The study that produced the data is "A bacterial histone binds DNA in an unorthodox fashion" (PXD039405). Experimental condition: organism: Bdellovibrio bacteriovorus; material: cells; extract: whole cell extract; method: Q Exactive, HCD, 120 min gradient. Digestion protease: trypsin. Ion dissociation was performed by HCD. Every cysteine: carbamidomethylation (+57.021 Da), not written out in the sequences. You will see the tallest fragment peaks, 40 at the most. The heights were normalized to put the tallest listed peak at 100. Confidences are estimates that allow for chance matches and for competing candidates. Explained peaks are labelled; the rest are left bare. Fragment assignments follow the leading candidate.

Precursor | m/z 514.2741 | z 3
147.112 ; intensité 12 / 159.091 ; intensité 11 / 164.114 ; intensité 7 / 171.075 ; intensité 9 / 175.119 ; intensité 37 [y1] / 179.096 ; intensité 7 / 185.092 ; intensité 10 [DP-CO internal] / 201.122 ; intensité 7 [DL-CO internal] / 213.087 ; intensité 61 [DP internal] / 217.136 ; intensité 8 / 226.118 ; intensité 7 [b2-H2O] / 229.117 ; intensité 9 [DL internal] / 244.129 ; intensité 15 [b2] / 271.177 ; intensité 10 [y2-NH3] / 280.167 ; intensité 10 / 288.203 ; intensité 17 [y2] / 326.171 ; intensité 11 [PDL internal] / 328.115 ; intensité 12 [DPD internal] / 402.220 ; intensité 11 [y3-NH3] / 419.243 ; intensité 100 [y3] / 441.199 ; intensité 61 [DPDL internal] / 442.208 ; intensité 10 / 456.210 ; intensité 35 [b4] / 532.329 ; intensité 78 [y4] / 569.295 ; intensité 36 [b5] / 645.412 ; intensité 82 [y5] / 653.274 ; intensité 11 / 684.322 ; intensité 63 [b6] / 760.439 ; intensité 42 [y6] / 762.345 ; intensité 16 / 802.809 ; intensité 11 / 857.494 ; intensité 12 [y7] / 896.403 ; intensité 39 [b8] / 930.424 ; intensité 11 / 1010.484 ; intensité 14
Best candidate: KDPDLDPDLLMLR 0.99
Modified residues: none | Formula: C67H113N17O22S | Share of listed intensity explained: 85% | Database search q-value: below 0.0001 | Residues the ladder does not order: K1-D2, P3-D4